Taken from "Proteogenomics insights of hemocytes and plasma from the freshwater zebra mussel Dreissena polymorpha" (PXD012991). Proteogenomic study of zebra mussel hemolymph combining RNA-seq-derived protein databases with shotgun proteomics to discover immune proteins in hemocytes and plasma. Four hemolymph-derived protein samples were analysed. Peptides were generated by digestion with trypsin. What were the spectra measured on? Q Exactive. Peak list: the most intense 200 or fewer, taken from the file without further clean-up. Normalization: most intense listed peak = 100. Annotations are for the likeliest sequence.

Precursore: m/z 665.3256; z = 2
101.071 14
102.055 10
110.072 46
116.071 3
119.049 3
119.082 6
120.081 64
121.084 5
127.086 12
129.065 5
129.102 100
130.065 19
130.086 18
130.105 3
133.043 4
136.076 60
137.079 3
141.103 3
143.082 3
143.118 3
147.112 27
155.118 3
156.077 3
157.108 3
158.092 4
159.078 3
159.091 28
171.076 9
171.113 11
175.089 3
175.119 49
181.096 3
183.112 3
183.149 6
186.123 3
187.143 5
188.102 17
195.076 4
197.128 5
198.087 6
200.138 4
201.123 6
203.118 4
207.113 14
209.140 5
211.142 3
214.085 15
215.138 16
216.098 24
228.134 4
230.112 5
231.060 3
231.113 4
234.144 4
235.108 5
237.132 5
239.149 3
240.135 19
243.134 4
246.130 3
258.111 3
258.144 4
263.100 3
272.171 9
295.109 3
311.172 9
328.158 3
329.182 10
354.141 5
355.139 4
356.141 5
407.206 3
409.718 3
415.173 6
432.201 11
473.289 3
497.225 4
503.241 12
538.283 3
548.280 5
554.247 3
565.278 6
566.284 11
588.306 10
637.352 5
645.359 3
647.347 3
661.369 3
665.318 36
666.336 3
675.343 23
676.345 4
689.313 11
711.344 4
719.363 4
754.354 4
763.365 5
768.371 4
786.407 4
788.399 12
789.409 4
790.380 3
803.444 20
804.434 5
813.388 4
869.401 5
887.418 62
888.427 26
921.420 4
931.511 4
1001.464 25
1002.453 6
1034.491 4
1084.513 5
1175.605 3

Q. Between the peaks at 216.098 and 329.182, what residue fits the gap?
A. They sit 113.084 apart, and that matches leucine or isoleucine (L/I) (residue mass 113.084).

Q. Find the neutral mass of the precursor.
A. A neutral mass of 1328.637 Da follows from (m/z − 1.00728) × 2.

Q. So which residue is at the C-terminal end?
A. Residue: arginine (R).

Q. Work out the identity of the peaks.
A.
y1 +R	175.119
y3 +PC(+57.02)	432.201
y4 +A	503.241
y5 +W	689.313
y7 +PT	887.418
y8 +N	1001.464
b2 +NT	216.098
b3 +L	329.182
y1-H2O	157.108
y1-NH3	158.092
y3-NH3	415.173
y7-H2O	869.401
b2-H2O	198.087
b3-H2O	311.172
a2	188.102
precursor++	665.318
immonium C(cam)	133.043
immonium W	159.091
y7 M+1	888.427

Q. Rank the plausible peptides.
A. NTLNPTWAPC(+57.02)R - secure

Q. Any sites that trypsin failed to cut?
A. No missed sites.

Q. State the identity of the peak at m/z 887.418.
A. m/z: 887.418 | Ion: y7 | Description: the last 7 residues (PTWAPCR), charge 1+

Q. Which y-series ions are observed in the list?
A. y1, y3, y4, y5, y7 and y8.